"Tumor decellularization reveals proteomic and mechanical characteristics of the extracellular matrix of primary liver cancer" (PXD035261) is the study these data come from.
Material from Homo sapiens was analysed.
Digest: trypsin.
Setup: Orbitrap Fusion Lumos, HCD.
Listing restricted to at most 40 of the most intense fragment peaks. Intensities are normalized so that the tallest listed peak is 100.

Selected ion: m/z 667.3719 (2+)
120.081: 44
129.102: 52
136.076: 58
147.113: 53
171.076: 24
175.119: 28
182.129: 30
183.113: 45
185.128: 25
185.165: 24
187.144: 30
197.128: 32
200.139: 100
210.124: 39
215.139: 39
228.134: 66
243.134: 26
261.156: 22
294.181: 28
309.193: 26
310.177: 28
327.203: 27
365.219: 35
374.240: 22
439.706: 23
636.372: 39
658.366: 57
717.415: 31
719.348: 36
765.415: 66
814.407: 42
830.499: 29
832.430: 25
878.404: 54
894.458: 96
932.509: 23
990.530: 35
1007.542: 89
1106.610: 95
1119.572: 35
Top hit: QVVLEEGTIAFK (0.99)
Chemical formula: C61H100N14O19 | Monoisotopic mass: 1332.7289 Da | Error: +0.2 ppm | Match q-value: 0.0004 | From protein: Platelet glycoprotein 4 (CD36, P16671) | Protein positions: 41-52 | Residues the ladder does not order: Q1-V2, G7-I9
Fragment assignments: 147.11 -> y1 | 294.18 -> y2 | 365.22 -> y3 | 636.37 -> y6 | 765.42 -> y7 | 894.46 -> y8 | 1007.54 -> y9 | 1106.61 -> y10 | 228.13 -> b2 | 327.20 -> b3 | 129.10 -> y1-18 | 210.12 -> b2-18 | 309.19 -> b3-18 | 310.18 -> b3-17 | 200.14 -> a2 | 658.37 -> precursor-18(2+) | 185.13 -> internal IA | 187.14 -> internal TI-28 | 197.13 -> internal TI-18 | 215.14 -> internal TI | 243.13 -> internal LE | 120.08 -> immonium F